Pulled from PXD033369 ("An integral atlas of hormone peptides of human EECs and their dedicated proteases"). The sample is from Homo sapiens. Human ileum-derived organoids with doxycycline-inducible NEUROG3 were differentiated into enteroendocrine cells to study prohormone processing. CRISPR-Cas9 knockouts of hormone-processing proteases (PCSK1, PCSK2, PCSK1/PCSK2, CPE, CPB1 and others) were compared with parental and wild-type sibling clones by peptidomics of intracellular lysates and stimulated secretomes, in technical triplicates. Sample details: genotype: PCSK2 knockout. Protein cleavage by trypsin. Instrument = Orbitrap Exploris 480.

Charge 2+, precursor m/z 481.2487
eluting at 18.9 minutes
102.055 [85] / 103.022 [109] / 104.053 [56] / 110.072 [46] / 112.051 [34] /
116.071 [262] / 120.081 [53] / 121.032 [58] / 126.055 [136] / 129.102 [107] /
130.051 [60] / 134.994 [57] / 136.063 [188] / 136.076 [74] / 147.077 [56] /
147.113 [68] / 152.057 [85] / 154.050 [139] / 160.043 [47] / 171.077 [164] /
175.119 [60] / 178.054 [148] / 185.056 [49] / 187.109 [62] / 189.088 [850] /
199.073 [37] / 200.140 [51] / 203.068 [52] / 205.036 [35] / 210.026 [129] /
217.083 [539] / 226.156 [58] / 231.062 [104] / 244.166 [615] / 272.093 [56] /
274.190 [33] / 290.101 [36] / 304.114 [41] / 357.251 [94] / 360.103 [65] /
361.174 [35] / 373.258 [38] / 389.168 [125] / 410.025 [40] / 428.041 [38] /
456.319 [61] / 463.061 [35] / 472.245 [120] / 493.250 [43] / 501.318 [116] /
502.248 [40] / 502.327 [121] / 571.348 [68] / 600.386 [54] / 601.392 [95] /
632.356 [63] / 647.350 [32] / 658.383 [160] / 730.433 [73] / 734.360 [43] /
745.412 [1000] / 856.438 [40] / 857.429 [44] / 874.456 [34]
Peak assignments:
745.412 y7
189.088 a2
244.166 y2
217.083 b2
658.383 y6
389.168 internal SSDV
472.245 precursor-18(2+)
129.102 y1-18
357.251 y3
102.055 E immonium
571.348 y5
147.113 y1
456.319 y4
226.156 y2-18
203.068 internal SD
185.056 internal SD-18
857.429 y8-17
304.114 b3
856.438 y8-18
199.073 b2-18
290.101 internal SSD
874.456 y8
Peptide call: SESSDVLPK
Conf.: near certain, 99%
Mods: none
Precursor error: +6.7 ppm
Cleavages seen: 8 of 8
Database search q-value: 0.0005
Measured neutral mass: 960.483 Da
Peptide ends: one end was not made by the enzyme
Stretches of unproven order: none